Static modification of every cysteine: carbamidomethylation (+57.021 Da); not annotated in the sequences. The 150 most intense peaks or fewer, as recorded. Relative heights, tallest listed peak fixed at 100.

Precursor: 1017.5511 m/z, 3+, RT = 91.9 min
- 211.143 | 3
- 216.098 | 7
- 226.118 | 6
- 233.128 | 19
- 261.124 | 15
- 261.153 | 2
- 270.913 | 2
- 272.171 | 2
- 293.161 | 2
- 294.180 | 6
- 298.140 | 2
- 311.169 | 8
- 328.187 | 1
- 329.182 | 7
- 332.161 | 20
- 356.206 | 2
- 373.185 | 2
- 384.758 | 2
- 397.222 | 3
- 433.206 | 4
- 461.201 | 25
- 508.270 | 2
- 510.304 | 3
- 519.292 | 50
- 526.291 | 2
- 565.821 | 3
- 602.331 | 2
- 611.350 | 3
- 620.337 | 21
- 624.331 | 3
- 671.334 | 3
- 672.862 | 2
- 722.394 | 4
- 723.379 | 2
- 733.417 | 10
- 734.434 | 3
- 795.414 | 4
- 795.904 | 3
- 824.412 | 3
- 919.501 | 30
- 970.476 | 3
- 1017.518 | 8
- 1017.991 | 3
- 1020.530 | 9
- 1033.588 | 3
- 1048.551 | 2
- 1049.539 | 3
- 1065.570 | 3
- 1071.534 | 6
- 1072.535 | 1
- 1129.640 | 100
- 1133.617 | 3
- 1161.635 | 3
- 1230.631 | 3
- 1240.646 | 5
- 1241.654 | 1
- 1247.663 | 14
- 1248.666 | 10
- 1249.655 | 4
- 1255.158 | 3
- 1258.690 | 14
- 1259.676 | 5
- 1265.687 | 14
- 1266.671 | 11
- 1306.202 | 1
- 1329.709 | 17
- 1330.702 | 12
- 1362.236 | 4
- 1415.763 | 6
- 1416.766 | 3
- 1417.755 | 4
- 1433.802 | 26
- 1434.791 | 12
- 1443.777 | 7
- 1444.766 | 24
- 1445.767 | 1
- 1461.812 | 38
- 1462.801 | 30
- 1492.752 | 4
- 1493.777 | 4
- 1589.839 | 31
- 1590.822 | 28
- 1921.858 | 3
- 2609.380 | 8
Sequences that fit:
1. QSIITPRPGDLSPVPYAEPLWLTPQFK 99%
Mods: none; Formula: C144H220N34O39; Calculated mass: 3049.6277 Da; Precursor error: +1.2 ppm; Share of listed intensity explained: 75%; Bond coverage: 14 of 26; Neutral mass: 3049.631 Da; Residues whose order the peaks leave open: Q1-S2, T5-D10, L11-S12, P13-V14, P15-Y16, P19-L20, P24-Q25, F26-K27
Identified fragments:
mz,ion
294.180,y2 +FK
519.292,y4 +PQ
620.337,y5 +T
733.417,y6 +L
919.501,y7 +W
1129.640,y9 +PL
1258.690,y10 +E
1329.709,y11 +A
1589.839,y13 +PY
795.414,y13++
2609.380,y23
216.098,b2 +QS
329.182,b3 +I
1065.570,b10
1265.687,b12 +LS
1461.812,b14 +PV
1266.671,b23++
602.331,y5-H2O
311.169,b3-H2O
526.291,b5-NH3
1048.551,b10-NH3
1161.635,b11-NH3
1247.663,b12-H2O
624.331,b12-H2O++
672.862,b13-H2O++
1443.777,b14-H2O
1444.766,b14-NH3
722.394,b14-H2O++
1306.202,b24-H2O++
1433.802,a14
211.143,PL internal
226.118,PQ internal
233.128,PY-CO internal
261.124,PY internal
298.140,AEP internal
332.161,PYA internal
373.185,PQF internal
397.222,PLW internal
461.201,PYAE internal
510.304,PLWL internal
1248.666,b12-H2O 13C
1330.702,y11 13C
1445.767,b14-NH3 13C

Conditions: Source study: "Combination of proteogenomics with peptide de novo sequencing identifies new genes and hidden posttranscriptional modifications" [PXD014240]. Sample: Sordaria macrospora. Experimental condition: strain: R19027 (wild type); genotype: wild type; genome: PRJNA391581; material: mycelium; time: 7 days; medium: BMM liquid medium; method: trypsin digestion, pH 8. Digest: trypsin.